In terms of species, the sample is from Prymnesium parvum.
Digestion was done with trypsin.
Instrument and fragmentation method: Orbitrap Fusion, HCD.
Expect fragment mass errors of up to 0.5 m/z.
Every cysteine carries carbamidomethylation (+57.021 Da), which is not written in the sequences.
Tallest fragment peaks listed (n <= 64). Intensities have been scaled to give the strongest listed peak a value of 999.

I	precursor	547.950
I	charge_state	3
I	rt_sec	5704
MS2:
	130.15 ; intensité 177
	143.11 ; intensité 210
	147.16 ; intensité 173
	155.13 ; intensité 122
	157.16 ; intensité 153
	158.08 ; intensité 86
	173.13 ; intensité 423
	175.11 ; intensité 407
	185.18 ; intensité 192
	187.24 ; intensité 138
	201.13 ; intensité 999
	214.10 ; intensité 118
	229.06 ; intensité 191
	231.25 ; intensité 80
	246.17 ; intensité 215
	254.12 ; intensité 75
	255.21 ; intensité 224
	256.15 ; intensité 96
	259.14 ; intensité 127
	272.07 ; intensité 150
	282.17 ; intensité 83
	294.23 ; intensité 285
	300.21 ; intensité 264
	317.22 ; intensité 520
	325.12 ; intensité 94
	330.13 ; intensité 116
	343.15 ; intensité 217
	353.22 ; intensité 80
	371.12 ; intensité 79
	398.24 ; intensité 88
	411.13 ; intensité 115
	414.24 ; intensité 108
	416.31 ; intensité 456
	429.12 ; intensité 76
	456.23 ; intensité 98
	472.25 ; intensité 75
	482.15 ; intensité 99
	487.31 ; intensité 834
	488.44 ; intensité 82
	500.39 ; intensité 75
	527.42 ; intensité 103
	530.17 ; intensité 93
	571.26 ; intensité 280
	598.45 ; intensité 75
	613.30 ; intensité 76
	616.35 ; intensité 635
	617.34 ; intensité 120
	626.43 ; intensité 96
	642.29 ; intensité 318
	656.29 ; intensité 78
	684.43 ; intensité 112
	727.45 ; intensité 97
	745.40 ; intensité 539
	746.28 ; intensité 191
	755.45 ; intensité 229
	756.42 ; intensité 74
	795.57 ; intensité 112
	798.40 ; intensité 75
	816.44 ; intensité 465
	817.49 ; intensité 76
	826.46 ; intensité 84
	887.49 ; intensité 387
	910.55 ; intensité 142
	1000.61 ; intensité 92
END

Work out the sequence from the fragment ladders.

Taking the precursor at m/z 547.950 with its charge of 3+, we get a neutral mass of 1640.828 Da.

y series, C-terminal end first, starting from the mass of water plus a proton (19.018):
y1 175.11: +156.09 = R
y2 246.17: +71.06 = A
y3 317.22: +71.05 = A
y4 416.31: +99.09 = V
y5 487.31: +71.00 = A
y6 616.35: +129.04 = E
y7 745.40: +129.05 = E
y8 816.44: +71.04 = A
y9 887.49: +71.05 = A
y10 1000.61: +113.12 = L/I
From the last y ion to the whole peptide (MH+): 641.23 = an unassigned stretch

Start at 1.007 (a proton) and follow the b series from the N-terminus:
b2 201.13: +200.12 = a gap consistent with A + E, or L/I + S, or T + V
b3 300.21: +99.08 = V
b4 429.12: +128.91 = E
b5 500.39: +71.27 = A
b6 571.26: +70.87 = A
b7 642.29: +71.03 = A
b8 755.45: +113.16 = L/I
b9 826.46: +71.01 = A

That gives <200.12>VEAAALAAEEAVAAR; these steps do not settle the rest. L is written for L/I.

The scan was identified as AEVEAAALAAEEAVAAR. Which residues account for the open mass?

- AE: calculated 200.080, observed 200.12
The whole peptide comes to 1640.837 Da, against 1640.828 measured.

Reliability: 0.99
What each peak is: y1 at 175.11, y2 at 246.17, y3 at 317.22, y4 at 416.31, y5 at 487.31, y6 at 616.35, y7 at 745.40, y8 at 816.44, y9 at 887.49, y10 at 1000.61, b2 at 201.13, b3 at 300.21, b4 at 429.12, b5 at 500.39, b6 at 571.26, b7 at 642.29, b8 at 755.45, b9 at 826.46, y1-H2O at 157.16, y4-H2O at 398.24, y8-H2O at 798.40, y11-H2O++ at 527.42, b3-H2O at 282.17, b4-H2O at 411.13, b5-H2O at 482.15, a2 at 173.13, a5 at 472.25, y5 M+1 at 488.44, y6 M+1 at 617.34, y7 M+1 at 746.28, b8 M+1 at 756.42, y8 M+1 at 817.49